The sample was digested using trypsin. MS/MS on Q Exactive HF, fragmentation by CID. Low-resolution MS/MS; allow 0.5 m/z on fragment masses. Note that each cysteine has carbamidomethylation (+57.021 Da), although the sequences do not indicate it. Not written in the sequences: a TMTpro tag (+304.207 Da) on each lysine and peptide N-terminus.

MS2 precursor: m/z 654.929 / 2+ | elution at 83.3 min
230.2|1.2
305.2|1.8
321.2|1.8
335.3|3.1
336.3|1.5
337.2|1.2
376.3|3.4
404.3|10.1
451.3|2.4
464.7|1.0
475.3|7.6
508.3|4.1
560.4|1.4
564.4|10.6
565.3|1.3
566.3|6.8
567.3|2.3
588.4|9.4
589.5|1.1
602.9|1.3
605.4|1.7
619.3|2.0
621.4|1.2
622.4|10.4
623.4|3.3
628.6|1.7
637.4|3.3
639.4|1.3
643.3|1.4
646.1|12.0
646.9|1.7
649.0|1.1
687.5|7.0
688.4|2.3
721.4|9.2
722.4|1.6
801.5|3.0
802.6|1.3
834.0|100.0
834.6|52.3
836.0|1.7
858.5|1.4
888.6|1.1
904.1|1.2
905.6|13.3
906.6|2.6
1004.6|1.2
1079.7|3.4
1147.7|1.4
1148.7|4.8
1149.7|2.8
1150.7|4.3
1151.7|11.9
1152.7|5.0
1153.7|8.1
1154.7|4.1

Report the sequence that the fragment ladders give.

Precursor m/z 654.929, charge 2+, neutral mass 1307.843 Da.

With water plus a proton (19.018) as the starting point, the y ladder from the C-terminus reads:
y1 451.3: +432.3 = K(+304.21)
y2 508.3: +57.0 = G
y3 622.4: +114.1 = N
y4 721.4: +99.0 = V
y5 834.6: +113.2 = L/I
y6 905.6: +71.0 = A
Final y -> MH+: 403.3 = V with the terminal +304.21

b series, read from the N-terminus, starting from a proton (1.007):
b1 404.3: +403.3 = V with the terminal +304.21
b2 475.3: +71.0 = A
b3 588.4: +113.1 = L/I
b4 687.5: +99.1 = V
b5 801.5: +114.0 = N
b6 858.5: +57.0 = G
Final b -> MH+ less water: 432.3 = K(+304.21)

The peptide that matches is VALVNGK, with a calculated mass of 1307.842 Da. The masses do not tell L from I, so that choice is not read from the ladders.

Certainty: 0.99
Peak assignments:
a1: 376.3
b1: 404.3
y1: 451.3
b2: 475.3
y2: 508.3
b3: 588.4
b3 iso1: 589.5
y3: 622.4
y3 iso1: 623.4
precursor-H2O++: 646.1
b4: 687.5
b4 iso1: 688.4
y4: 721.4
y4 iso1: 722.4
b5: 801.5
b5 iso1: 802.6
y5: 834.6
b6: 858.5
y6: 905.6
y6 iso1: 906.6